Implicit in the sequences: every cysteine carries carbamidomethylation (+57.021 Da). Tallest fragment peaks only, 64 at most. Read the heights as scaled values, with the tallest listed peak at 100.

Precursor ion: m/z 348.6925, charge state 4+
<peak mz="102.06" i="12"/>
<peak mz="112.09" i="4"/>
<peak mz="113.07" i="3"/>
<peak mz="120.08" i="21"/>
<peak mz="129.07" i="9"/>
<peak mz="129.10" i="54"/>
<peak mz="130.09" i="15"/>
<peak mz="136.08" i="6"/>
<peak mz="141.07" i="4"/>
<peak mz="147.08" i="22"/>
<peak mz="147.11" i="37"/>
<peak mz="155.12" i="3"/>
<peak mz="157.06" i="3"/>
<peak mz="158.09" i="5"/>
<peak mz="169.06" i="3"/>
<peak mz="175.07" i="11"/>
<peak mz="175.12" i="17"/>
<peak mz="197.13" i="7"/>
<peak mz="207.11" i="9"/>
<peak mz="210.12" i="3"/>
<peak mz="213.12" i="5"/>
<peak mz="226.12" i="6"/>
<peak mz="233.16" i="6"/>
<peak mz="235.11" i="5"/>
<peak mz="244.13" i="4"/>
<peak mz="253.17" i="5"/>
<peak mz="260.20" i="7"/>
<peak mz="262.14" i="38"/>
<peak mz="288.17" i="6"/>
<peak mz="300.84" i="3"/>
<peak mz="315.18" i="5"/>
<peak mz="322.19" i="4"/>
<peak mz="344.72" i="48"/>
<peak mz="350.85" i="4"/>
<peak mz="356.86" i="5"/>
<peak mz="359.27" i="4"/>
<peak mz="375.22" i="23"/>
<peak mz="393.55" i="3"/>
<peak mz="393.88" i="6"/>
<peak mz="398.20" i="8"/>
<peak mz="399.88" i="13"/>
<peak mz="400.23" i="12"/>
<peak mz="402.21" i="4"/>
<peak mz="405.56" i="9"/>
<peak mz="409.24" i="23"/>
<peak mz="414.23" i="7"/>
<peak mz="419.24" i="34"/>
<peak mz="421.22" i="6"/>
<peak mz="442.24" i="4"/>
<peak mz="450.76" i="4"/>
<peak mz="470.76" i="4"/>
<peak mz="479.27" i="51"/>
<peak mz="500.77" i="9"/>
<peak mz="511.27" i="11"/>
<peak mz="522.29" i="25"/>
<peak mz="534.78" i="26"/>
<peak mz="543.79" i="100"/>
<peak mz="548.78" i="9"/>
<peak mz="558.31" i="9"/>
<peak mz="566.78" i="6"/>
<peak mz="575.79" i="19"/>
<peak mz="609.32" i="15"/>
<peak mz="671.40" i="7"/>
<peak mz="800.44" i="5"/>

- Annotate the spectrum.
  y_1 +R	175.12
y_2 +F	322.19
y_3 +P	419.24
y_3^2	210.12
y_4^2 +R	288.17
y_5^2 +L	344.72
y_6^2 +E	409.24
y_8^2 +GM(+15.99)	511.27
y_9^2 +E	575.79
b_10^2	609.32
y_1-NH3	158.09
y_3-NH3	402.21
y_4-NH3	558.31
y_5-NH3	671.40
y_6-NH3	800.44
y_6-H2O^2	400.23
y_8-CH4SO^2	479.27
y_9-CH4SO^2	543.79
y_9-H2O^2	566.78
E immonium	102.06
R-NH3 immonium	112.09
F immonium	120.08

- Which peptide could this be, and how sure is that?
  LKEGM(+15.99)ELRPFR
Conf.: confident

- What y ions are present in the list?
  y1, y2, y3, y4, y5, y6, y8 and y9.

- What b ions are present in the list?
  b10.